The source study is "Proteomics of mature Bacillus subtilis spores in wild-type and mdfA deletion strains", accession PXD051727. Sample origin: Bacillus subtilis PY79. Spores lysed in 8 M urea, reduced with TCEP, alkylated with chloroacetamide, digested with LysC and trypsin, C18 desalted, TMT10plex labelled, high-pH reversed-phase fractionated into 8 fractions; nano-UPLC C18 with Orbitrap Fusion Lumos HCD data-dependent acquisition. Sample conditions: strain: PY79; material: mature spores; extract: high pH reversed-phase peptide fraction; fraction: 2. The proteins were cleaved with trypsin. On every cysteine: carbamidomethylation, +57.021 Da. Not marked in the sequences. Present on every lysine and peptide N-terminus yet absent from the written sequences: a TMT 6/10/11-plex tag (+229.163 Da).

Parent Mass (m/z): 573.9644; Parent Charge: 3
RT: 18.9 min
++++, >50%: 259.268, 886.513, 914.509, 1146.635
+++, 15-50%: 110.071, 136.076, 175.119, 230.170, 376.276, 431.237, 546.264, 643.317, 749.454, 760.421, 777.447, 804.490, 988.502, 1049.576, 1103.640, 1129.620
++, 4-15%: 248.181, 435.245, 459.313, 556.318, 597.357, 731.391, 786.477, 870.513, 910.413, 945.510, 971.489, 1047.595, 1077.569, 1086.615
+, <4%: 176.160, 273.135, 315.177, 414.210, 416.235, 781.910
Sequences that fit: {"REVYHYPN(+0.98)QQR": 0.98}
Mods: deamidation on N8
Molecular formula: C73[13C]4H115N22[15N]O22
Calculated mass: 1718.8692 Da
Mass error: +1.3 ppm
Intensity explained: 49%
Bonds covered: 6 of 10
Protein: Laccase (cotA, P07788)
Position in protein: 136-146
Taxon: Bacillus subtilis
Neutral mass: 1718.871 Da
Stretches of unproven order: R1-Y4
Fragment ions: 110.071 is imm. H, 136.076 is imm. Y, 175.119 is y1, 230.170 is cleaved tag, 414.210 is y3-NH3, 431.237 is y3, 546.264 is y4, 597.357 is b3-NH3, 643.317 is y5, 749.454 is a4, 760.421 is b4-NH3, 777.447 is b4, 886.513 is a5, 914.509 is b5, 1049.576 is a6, 1077.569 is b6